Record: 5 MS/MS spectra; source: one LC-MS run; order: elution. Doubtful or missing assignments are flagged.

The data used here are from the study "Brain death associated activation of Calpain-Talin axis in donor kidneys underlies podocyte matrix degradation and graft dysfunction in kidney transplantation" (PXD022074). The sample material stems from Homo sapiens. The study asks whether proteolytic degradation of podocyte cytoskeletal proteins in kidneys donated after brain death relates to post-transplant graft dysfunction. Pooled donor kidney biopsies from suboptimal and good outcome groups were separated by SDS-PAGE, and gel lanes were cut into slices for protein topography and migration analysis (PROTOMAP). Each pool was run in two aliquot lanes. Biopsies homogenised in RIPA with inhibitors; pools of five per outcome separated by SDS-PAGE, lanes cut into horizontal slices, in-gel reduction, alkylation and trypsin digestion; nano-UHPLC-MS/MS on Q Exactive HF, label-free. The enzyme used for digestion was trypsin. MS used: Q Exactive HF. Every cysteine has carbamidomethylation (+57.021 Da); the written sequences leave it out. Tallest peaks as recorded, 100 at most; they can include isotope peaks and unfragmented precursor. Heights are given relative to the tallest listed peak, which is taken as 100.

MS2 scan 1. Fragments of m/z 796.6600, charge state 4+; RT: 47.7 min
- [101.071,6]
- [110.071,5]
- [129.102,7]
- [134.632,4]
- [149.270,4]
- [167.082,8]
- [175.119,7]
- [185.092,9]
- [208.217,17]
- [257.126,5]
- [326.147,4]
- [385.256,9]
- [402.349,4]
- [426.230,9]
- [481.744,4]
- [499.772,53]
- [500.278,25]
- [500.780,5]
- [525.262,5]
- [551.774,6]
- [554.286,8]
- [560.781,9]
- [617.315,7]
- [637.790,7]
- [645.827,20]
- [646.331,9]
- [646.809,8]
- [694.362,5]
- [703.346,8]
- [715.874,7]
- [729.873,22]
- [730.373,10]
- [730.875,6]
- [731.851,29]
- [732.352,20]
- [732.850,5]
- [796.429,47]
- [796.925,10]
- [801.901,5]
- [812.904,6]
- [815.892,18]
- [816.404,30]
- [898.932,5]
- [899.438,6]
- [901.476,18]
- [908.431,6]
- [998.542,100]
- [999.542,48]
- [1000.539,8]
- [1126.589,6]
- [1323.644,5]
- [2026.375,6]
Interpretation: GDPRGDQGTHLSALGPAPSLQQPPYQQPLR with an M+2 precursor - very likely
Peak identities:
  101.071 imm. Q
  110.071 imm. H
  167.082 internal PS-H2O
  175.119 y_1
  185.092 internal PS
  257.126 internal QQ
  385.256 y_3
  426.230 internal PSLQ
  499.772 y_8++
  500.278 y_8++ isotope
  500.780 y_8++ 2nd isotope
  637.790 b_13-H2O++
  646.809 b_13++
  703.346 b_14++
  731.851 b_15++
  732.352 b_15++ isotope
  732.850 b_15++ 2nd isotope
  815.892 b_17++
  898.932 b_19-H2O++
  899.438 b_19-H2O++ isotope
  901.476 y_7
  998.542 y_8
  999.542 y_8 isotope
  1000.539 y_8 2nd isotope
  1126.589 y_9

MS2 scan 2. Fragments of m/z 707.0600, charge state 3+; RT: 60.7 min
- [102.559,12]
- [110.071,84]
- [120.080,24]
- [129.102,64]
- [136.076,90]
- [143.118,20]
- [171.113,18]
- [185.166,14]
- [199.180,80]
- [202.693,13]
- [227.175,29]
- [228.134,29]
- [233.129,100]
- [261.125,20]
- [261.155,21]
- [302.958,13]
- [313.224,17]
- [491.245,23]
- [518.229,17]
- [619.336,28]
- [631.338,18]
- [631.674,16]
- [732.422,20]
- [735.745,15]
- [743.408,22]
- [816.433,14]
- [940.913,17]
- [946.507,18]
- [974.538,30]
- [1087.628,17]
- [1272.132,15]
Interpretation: LLPYEQSSLLELIKTENK with an M+1 precursor - very likely
Peak identities:
  129.102 y_1-H2O
  136.076 imm. Y
  199.180 a_2
  227.175 b_2
  261.155 y_2
  491.245 y_4
  619.336 y_5
  631.338 y_16+++
  631.674 y_16+++ isotope
  732.422 y_6
  743.408 y_13-NH3++
  816.433 y_14++
  946.507 y_16++
  974.538 y_8
  1087.628 y_9

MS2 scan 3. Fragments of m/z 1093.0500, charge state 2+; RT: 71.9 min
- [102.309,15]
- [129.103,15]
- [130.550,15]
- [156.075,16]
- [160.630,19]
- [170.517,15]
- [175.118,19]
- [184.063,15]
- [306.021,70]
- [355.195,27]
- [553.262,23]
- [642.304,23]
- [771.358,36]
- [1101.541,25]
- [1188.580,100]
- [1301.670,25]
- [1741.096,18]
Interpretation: (ac)-IAQSEAELISDEAQADLALR - toss-up
Peak identities:
  175.118 y_1
  355.195 b_3
  553.262 b_5-H2O
  642.304 b_6
  771.358 b_7
  1101.541 y_10
  1188.580 y_11
  1301.670 y_12

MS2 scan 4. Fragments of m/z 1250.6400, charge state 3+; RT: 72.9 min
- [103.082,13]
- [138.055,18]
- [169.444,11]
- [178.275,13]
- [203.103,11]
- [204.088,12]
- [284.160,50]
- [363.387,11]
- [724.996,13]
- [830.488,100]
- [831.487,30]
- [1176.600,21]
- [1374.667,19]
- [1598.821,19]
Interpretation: TTVVNDN(deam)GLSPIWAPTQEKVTFEIYDPNLAFLR - toss-up or TTVVNDNGLSPIWAPTQEKVTFEIYDPNLAFLR with an M+1 precursor - long shot or TTVVN(deam)DNGLSPIWAPTQEKVTFEIYDPNLAFLR - long shot
A deamidated peptide is hard to tell from a heavier isotope of the unmodified one.
Peak identities (top candidate):
  203.103 b_2
  284.160 b_3-H2O
  830.488 y_7
  831.487 y_7 isotope
  1176.600 y_20++
  1598.821 y_13

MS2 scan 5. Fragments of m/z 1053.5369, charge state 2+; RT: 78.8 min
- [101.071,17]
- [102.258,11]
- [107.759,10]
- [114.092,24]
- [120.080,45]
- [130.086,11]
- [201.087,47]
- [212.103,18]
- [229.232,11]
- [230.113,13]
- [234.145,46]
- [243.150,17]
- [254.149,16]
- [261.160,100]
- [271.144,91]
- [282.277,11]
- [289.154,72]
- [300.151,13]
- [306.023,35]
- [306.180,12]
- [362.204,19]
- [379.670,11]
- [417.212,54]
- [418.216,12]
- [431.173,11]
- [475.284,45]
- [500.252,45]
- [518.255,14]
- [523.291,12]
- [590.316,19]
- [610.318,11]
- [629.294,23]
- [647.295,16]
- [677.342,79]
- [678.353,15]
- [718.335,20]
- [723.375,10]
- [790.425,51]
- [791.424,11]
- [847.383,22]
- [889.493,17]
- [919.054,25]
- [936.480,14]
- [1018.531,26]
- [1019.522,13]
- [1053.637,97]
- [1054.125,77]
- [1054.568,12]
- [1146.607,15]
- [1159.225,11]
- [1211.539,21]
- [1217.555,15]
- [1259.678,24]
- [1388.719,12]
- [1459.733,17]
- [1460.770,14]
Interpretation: (ac)-VFQTEAELQEVISDLQSK - very likely
Peak identities:
  101.071 imm. Q
  114.092 a_1
  120.080 imm. F
  130.086 y_1-NH3
  201.087 internal EA
  212.103 internal QT-H2O
  230.113 internal QT
  234.145 y_2
  261.160 a_2
  271.144 b_2-H2O
  289.154 b_2
  362.204 y_3
  417.212 b_3
  418.216 b_3 isotope
  431.173 internal TEAE
  475.284 y_4
  500.252 b_4-H2O
  518.255 b_4
  590.316 y_5
  629.294 b_5-H2O
  647.295 b_5
  677.342 y_6
  718.335 b_6
  790.425 y_7
  791.424 y_7 isotope
  847.383 b_7
  889.493 y_8
  1018.531 y_9
  1146.607 y_10
  1217.555 b_10
  1259.678 y_11
  1388.719 y_12
  1459.733 y_13